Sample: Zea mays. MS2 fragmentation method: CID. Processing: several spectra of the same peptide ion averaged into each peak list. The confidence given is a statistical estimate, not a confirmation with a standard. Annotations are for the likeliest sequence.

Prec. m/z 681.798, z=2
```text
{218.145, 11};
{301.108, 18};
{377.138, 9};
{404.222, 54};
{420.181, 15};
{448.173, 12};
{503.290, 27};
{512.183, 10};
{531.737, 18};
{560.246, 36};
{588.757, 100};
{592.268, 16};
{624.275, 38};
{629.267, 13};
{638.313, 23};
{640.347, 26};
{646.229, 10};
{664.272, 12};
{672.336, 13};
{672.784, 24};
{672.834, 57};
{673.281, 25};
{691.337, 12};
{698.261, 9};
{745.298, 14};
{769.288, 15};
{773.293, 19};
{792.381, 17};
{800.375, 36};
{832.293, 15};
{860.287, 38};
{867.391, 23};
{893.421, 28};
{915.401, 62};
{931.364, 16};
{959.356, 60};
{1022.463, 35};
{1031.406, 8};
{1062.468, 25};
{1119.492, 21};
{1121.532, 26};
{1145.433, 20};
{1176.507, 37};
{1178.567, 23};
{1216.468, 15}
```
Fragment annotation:
m/z 218.145: y2
m/z 301.108: b4
m/z 377.138: GGFD internal
m/z 404.222: y3
m/z 420.181: a5
m/z 448.173: b5
m/z 503.290: y4
m/z 512.183: DC(+57.02)HV internal
m/z 531.737: y8(2+)
m/z 560.246: y9(2+)
m/z 588.757: y10(2+)
m/z 624.275: y11(2+)
m/z 640.347: y5
m/z 672.784: p-H2O(2+)
m/z 673.281: p-NH3(2+)
m/z 800.375: y6
m/z 832.293: a8
m/z 860.287: b8
m/z 915.401: y7
m/z 931.364: a9
m/z 959.356: b9
m/z 1062.468: y8
m/z 1119.492: y9
m/z 1145.433: b10
m/z 1176.507: y10
m/z 1216.468: b11
Sequence: DAGGFDC(+57.02)HVWAK
Est. probability: 99%
Also possible: none close
Modifications: carbamidomethylation on C7 | Molecular formula: C60H83N17O18S | Explained intensity: 67% | Backbone bonds with an ion: 11 of 11 | Order not fixed by the main ion series: none